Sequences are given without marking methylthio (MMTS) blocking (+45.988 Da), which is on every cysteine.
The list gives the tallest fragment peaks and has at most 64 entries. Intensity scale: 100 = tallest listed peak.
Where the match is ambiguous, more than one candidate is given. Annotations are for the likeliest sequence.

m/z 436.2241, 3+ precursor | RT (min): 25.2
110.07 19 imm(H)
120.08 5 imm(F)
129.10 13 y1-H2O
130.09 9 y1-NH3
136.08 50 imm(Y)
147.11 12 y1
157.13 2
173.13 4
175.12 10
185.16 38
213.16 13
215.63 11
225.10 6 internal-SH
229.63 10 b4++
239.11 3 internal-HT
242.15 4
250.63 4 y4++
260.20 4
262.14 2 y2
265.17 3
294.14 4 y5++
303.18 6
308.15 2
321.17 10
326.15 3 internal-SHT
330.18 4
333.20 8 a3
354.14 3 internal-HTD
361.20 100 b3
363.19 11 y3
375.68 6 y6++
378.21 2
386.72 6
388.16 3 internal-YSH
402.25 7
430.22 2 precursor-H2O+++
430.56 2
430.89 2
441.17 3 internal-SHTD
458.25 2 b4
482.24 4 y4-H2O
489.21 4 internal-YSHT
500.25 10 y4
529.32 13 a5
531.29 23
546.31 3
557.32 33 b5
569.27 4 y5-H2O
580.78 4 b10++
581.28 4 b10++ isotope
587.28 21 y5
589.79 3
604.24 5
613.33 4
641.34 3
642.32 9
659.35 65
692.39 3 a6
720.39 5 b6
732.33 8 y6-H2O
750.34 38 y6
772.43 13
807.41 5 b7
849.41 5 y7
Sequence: RGFPVYSHTDK
Assignment confidence: very strong
Modifications: none
Chemical formula: C59H87N17O17
Explained intensity: 63%
Bonds covered: 8 of 10
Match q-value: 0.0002
From protein: Glycine N-acyltransferase (Glyat, Q5PQT3)
Residues the ladder does not order: R1-F3

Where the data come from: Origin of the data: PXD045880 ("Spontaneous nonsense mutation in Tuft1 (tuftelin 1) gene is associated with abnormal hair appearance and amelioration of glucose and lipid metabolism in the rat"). The sample material stems from Rattus norvegicus. Sample details: strain: BXH6 recombinant inbred; material: liver; genotype: Tuft1 nonsense mutant. The peptides result from digestion with trypsin. Instrument and fragmentation method: Orbitrap Exploris 480, HCD.